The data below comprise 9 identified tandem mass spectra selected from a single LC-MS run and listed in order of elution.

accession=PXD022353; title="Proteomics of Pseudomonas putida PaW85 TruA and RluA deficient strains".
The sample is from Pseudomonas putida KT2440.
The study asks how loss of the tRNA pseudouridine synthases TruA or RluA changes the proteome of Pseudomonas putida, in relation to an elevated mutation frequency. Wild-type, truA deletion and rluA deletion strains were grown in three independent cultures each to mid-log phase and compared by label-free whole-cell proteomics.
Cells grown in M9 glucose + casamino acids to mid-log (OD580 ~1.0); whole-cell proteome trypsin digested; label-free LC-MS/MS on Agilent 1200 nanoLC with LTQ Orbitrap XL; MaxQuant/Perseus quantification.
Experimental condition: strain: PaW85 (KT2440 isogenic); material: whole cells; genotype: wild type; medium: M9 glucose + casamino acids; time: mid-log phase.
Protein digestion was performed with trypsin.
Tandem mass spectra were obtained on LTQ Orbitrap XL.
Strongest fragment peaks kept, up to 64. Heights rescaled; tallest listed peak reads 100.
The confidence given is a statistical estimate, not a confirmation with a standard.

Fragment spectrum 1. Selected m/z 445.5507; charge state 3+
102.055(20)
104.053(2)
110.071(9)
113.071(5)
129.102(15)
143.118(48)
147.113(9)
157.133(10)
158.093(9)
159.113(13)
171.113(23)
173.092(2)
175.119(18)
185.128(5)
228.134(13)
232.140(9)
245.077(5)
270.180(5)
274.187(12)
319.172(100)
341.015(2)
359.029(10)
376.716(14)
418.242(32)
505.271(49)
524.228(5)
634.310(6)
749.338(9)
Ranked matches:
- GLVQGMDESVSGR | 90%
- GLVQGMEDSVSGR | 5%
Ion assignments (first sequence): 175.119 -> y1+, 232.140 -> y2+, 319.172 -> y3+, 418.242 -> y4+, 505.271 -> y5+, 634.310 -> y6+, 749.338 -> y7+, 171.113 -> b2+, 270.180 -> b3+, 158.093 -> y1-NH3+, 524.228 -> y10-H2O++, 143.118 -> a2+, 228.134 -> internal VQ, 245.077 -> internal DE, 102.055 -> Imm-E, 104.053 -> Imm-M

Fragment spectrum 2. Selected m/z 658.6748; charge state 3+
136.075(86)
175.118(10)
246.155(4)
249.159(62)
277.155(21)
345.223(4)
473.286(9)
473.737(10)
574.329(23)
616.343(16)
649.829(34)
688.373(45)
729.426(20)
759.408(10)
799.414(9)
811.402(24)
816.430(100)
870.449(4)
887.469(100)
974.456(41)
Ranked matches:
- LYYKDQYLAGANTQVAR | 99%
Ion assignments: 175.118 -> y1+, 246.155 -> y2+, 345.223 -> y3+, 473.286 -> y4+, 574.329 -> y5+, 688.373 -> y6+, 759.408 -> y7+, 816.430 -> y8+, 887.469 -> y9+, 277.155 -> b2+, 811.402 -> b6+, 974.456 -> b7+, 799.414 -> y8-NH3+, 870.449 -> y9-NH3+, 249.159 -> a2+, 136.075 -> Imm-Y

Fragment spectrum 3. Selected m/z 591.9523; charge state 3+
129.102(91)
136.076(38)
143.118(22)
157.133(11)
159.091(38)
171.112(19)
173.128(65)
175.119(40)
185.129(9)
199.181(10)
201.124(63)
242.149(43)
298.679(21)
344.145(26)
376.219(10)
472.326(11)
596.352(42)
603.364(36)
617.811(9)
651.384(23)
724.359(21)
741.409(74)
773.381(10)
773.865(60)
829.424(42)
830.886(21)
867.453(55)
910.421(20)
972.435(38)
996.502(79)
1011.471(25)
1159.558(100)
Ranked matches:
- LSGNGWYETDFKTGAK | 90%
Ion assignments: 376.219 -> y4+, 651.384 -> y6+, 867.453 -> y8+, 996.502 -> y9+, 1159.558 -> y10+, 830.886 -> y15++, 201.124 -> b2+, 129.102 -> y1-H2O+, 173.128 -> a2+, 136.076 -> Imm-Y, 159.091 -> Imm-W

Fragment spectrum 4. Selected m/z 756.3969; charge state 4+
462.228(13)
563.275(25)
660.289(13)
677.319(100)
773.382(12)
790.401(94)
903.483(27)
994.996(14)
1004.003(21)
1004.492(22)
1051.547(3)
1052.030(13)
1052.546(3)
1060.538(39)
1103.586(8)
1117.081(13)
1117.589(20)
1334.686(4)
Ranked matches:
- VTEGRPHVVDMIKNDEVSLIINTTEGR | 90%
Ion assignments: 462.228 -> y4+, 563.275 -> y5+, 677.319 -> y6+, 790.401 -> y7+, 903.483 -> y8+, 1334.686 -> b12+, 1004.003 -> b18++, 1060.538 -> b19++, 1117.081 -> b20++, 660.289 -> y6-NH3+, 773.382 -> y7-NH3+, 994.996 -> b18-H2O++, 1052.030 -> b19-NH3++, 1117.589 -> b20++ isotope

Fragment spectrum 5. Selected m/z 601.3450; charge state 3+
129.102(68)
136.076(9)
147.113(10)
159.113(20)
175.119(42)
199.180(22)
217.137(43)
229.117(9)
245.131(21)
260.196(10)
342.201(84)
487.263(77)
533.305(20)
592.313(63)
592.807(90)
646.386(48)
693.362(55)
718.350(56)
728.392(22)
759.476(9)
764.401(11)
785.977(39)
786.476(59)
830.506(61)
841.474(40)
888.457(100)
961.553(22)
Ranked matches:
- KLSVADNIMAILETRK | 90%
Ion assignments: 147.113 -> y1+, 533.305 -> y4+, 646.386 -> y5+, 759.476 -> y6+, 830.506 -> y7+, 961.553 -> y8+, 728.392 -> b7+, 841.474 -> b8+, 129.102 -> y1-H2O+

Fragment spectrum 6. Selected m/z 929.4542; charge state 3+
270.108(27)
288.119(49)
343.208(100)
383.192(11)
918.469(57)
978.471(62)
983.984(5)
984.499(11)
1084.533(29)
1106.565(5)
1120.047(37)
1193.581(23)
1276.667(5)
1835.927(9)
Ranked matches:
- ADTLFASNMPYADIGLKPYPYDPAR | 90%
Ion assignments: 343.208 -> y3+, 978.471 -> y8+, 1106.565 -> y9+, 1276.667 -> y11+, 1835.927 -> y16+, 918.469 -> y16++, 983.984 -> y17++, 1084.533 -> y19++, 1120.047 -> y20++, 1193.581 -> y21++, 288.119 -> b3+, 270.108 -> b3-H2O+, 383.192 -> b4-H2O+

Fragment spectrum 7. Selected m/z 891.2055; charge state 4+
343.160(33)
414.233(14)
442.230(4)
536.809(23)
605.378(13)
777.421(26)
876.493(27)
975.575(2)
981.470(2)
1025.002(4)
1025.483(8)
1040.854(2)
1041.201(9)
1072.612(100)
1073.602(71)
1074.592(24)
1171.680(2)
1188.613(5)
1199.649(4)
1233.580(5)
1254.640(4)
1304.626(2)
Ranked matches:
- LDNVSGPASTLMAC[+57.0215]PDGKKTEAFVPVVGDGFLLR | 90%
Ion assignments: 605.378 -> y5+, 777.421 -> y7+, 876.493 -> y8+, 975.575 -> y9+, 1072.612 -> y10+, 536.809 -> y10++, 1171.680 -> y11+, 1188.613 -> y22++, 1040.854 -> y30+++, 343.160 -> b3+, 442.230 -> b4+, 414.233 -> a4+

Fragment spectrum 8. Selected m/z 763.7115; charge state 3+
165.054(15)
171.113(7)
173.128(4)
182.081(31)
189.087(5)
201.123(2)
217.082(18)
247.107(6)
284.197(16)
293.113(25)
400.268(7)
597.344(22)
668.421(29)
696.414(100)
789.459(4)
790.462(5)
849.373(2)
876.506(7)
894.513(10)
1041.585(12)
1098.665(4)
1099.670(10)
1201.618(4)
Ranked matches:
- RLQAAGVPTFC[+57.0215]LTEFSLSEY | 90%
Ion assignments: 182.081 -> y1+, 597.344 -> b6+, 696.414 -> b7+, 894.513 -> b9+, 1041.585 -> b10+, 1201.618 -> b11+, 293.113 -> y2-H2O+, 876.506 -> b9-H2O+, 668.421 -> a7+, 173.128 -> internal SL-CO, 189.087 -> internal SE-CO, 201.123 -> internal SL, 217.082 -> internal SE
Probable co-eluting peptide: GLLIASIEC[+57.0215]DDPVIFLEPKR (3+, m/z 762.41): 171.113 -> b2+, 284.197 -> b3+, 400.268 -> y3+, 789.459 -> y6+, 1098.665 -> y9+

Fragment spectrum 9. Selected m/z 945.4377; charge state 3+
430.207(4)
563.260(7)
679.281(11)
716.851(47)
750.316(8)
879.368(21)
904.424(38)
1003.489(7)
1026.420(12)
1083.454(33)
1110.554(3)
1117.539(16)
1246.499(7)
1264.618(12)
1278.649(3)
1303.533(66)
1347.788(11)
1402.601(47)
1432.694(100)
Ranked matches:
- [-17.0265]-QMLDHAAEFGYGVPAFNVNNLEQMR | 99%
Ion assignments: 563.260 -> y4+, 904.424 -> y7+, 1003.489 -> y8+, 1117.539 -> y9+, 1264.618 -> y10+, 1432.694 -> y12+, 716.851 -> y12++, 679.281 -> b6+, 750.316 -> b7+, 879.368 -> b8+, 1026.420 -> b9+, 1083.454 -> b10+, 1246.499 -> b11+, 1303.533 -> b12+, 1402.601 -> b13+, 430.207 -> internal PAFN